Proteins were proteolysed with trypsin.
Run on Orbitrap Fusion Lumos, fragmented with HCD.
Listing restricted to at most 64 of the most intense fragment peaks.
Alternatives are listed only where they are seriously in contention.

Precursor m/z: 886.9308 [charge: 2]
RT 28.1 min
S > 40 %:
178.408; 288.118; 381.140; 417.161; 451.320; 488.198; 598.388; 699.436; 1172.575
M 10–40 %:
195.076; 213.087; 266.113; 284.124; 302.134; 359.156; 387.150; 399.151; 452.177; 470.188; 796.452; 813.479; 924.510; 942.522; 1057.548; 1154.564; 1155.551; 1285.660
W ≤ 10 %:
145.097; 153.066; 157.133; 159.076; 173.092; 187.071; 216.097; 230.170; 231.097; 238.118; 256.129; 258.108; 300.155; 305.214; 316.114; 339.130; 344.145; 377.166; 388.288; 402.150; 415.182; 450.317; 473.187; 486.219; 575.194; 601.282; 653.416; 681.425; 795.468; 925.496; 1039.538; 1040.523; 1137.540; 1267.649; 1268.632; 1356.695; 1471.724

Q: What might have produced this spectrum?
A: (+42.01)-STADALDDENTFK(+304.21) (almost certain)

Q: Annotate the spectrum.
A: internal TA-CO 145.097 | internal AD-CO 159.076 | internal TA 173.092 | internal AD 187.071 | b2-H2O 213.087 | internal NT 216.097 | b2 231.097 | internal ADA 258.108 | b3-H2O 284.124 | internal TAD 288.118 | internal DAL 300.155 | b3 302.134 | whole tag 305.214 | internal LDD 344.145 | internal TADA 359.156 | b4-H2O 399.151 | internal DALD 415.182 | b4 417.161 | y1 451.320 | b5-H2O 470.188 | internal LDDE 473.187 | b5 488.198 | y2 598.388 | b6 601.282 | y3-H2O 681.425 | y3 699.436 | y4-H2O 795.468 | y4-NH3 796.452 | y4 813.479 | y5-H2O 924.510 | y5-NH3 925.496 | y5 942.522 | y6-H2O 1039.538 | y6-NH3 1040.523 | y6 1057.548 | y7-H2O 1154.564 | y7-NH3 1155.551 | y7 1172.575 | y8-H2O 1267.649 | y8-NH3 1268.632 | y8 1285.660 | y9 1356.695 | y10 1471.724

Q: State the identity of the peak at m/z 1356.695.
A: Peak at m/z 1356.695, assigned y9: the last 9 residues (ALDDENTFK), charge 1+.